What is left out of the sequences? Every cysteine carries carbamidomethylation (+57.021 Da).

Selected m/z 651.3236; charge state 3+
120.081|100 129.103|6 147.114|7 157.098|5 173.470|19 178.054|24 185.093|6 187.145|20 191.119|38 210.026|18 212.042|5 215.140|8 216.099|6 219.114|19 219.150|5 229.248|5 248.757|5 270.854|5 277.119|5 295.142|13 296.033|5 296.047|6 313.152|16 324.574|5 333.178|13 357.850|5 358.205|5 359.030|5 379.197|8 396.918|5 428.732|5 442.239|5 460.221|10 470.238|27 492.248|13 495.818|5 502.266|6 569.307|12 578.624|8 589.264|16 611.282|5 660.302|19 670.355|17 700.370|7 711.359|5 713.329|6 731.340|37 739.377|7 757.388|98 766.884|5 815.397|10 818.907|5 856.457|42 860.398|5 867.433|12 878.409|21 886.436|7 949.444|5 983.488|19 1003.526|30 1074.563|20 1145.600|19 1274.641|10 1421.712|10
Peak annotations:
120.081 imm. F
129.103 y1-H2O
147.114 y1
157.098 int. PS-CO
185.093 int. PS
191.119 a2
216.099 int. SQ
219.114 b2
277.119 int. FE
295.142 int. PSQ-H2O
313.152 int. PSQ
333.178 y3
379.197 y7²⁺
428.732 y8²⁺
460.221 int. PSQF
470.238 y4
502.266 y9²⁺
569.307 y5
578.624 y16³⁺
589.264 int. PSQFE
660.302 int. PSQFEA
670.355 y6
711.359 y13²⁺
739.377 y7-H2O
757.388 y7
766.884 y14-NH3²⁺
818.907 y15²⁺
856.457 y8
860.398 b8-H2O
867.433 y16²⁺
878.409 b8
949.444 b9
1003.526 y9
1074.563 y10
1145.600 y11
1274.641 y12
1421.712 y13
Best hit: FAPSQFEAAFVSTVHGEK - near certain
Chemical formula: C90H130N22O27 | Monoisotopic mass: 1950.9476 Da | Precursor mass error: +0.7 ppm | Bond coverage: 14 of 17 | Taxon: Kuenenia stuttgartiensis | Observed mass: 1950.949 Da | Specificity: one end was not made by the enzyme | Order taken from the database: F1-A2, S4-Q5, G16-E17

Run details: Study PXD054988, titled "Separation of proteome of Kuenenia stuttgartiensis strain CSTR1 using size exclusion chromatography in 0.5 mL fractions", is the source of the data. This sample is of Candidatus Kuenenia stuttgartensis origin. The sample: run type: fraction series; strain: CSTR1; material: cell extract; extract: size exclusion fraction F17 (0.5 mL); fraction: F17. The proteins underwent trypsin digestion. Measured on Orbitrap Fusion (HCD).